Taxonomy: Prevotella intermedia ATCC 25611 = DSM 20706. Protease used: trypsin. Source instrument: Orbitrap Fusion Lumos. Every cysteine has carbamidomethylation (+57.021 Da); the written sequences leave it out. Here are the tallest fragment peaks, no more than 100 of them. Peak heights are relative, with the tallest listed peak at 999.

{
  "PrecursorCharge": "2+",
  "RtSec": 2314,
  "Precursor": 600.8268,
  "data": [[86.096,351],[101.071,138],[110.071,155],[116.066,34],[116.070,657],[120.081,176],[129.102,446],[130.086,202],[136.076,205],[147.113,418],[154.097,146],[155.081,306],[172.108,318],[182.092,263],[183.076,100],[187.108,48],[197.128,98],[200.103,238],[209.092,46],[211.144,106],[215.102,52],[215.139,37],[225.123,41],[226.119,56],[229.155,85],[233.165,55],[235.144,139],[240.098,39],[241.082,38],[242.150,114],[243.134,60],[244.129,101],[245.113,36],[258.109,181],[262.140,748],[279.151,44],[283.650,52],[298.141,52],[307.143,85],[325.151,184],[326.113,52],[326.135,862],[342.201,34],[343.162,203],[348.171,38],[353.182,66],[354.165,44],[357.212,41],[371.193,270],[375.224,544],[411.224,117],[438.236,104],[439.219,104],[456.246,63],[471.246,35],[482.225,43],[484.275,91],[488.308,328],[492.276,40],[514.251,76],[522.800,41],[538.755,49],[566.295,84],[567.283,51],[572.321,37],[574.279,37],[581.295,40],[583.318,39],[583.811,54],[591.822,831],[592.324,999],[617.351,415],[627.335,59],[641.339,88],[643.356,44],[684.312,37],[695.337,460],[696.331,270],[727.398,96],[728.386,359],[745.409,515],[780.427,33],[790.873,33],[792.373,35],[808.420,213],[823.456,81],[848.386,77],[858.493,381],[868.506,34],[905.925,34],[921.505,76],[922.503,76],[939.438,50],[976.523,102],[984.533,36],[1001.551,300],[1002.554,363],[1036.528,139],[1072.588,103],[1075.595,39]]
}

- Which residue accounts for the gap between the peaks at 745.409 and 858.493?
  Between the peaks lies a gap of 113.084, matching leucine or isoleucine (L/I), for which the residue mass is 113.084.

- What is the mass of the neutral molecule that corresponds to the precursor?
  1199.639 Da, obtained as 2 × (m/z − 1.00728).

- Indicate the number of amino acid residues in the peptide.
  It contains 10 residues.

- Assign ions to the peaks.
  147.113 = y1 +K | 262.140 = y2 +D | 375.224 = y3 +L | 488.308 = y4 +I | 617.351 = y5 +E | 745.409 = y6 +Q | 858.493 = y7 +L | 1001.551 = y8 +E[+14.0157] | 1072.588 = y9 +A | 200.103 = b2 +QA | 343.162 = b3 +E[+14.0157] | 456.246 = b4 +L | 129.102 = y1-18 | 130.086 = y1-17 | 244.129 = y2-18 | 245.113 = y2-17 | 357.212 = y3-18 | 727.398 = y6-18 | 728.386 = y6-17 | 984.533 = y8-17 | 492.276 = y8-18^2+ | 182.092 = b2-18 | 183.076 = b2-17 | 325.151 = b3-18 | 326.135 = b3-17 | 438.236 = b4-18 | 439.219 = b4-17 | 566.295 = b5-18 | 567.283 = b5-17 | 695.337 = b6-18 | 808.420 = b7-18 | 921.505 = b8-18 | 1036.528 = b9-18 | 101.071 = a1 | 172.108 = a2 | 591.822 = parent-18^2+ | 187.108 = internal AE[+14.0157]-28 | 215.102 = internal AE[+14.0157] | 215.139 = internal EI-28 | 225.123 = internal EI-18 | 240.098 = internal QE-18 | 242.150 = internal LQ | 243.134 = internal EI | 258.109 = internal QE | 342.201 = internal ILD | 353.182 = internal LQE-18 | 371.193 = internal LQE | 471.246 = internal EILD | 484.275 = internal LQEI | 514.251 = internal E[+14.0157]LQE | 86.096 = immonium L/I | 592.324 = parent-18^2+ isotope | 922.503 = b8-18 isotope | 1002.554 = y8 isotope

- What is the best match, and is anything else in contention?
    QAE[+14.0157]LQEILDK	90%

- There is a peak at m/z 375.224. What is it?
  m/z 375.224 = y3; the last 3 residues (LDK), charge 1+.

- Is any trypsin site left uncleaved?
  It has none.